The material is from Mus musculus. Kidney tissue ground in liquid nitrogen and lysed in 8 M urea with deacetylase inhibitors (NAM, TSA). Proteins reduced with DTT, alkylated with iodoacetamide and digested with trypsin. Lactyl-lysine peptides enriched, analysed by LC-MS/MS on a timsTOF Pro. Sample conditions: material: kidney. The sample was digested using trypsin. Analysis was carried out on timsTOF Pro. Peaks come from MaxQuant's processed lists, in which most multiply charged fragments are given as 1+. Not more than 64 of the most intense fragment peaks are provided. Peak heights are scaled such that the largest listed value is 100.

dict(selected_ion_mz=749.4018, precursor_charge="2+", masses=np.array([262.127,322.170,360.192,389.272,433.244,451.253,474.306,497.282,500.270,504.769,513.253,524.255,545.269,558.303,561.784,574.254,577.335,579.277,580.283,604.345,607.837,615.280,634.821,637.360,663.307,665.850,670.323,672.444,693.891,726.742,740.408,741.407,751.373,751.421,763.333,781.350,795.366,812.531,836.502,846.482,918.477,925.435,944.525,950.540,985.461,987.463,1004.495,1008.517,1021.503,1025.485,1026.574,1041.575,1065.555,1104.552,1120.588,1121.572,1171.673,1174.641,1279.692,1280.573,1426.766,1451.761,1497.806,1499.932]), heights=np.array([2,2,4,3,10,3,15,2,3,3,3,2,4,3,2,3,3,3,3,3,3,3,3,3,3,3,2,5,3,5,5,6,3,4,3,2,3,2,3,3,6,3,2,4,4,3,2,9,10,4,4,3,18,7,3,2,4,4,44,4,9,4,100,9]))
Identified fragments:
  433.244 b3
  474.306 y4
  663.307 b5
  672.444 y6
  740.408 prec-18^2+
  925.435 b7
  950.540 y8
  1065.555 y9
  1279.692 y10
  1426.766 y11
  1497.806 prec
Assignment: AFK(+86.04)DDYVVSLVR
Confidence in the match: 90%
Mods: hydroxyisobutyrylation on K3
Chemical formula: C69H108N16O21
Calculated mass: 1496.7875 Da
Mass error: +1.0 ppm
Intensity explained: 54%
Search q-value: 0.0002
Protein: Large ribosomal subunit protein mL39 (Mrpl39, Q9JKF7)
Protein positions: 154-165
Neutral mass: 1496.789 Da
Residues whose order the peaks leave open: S9-R12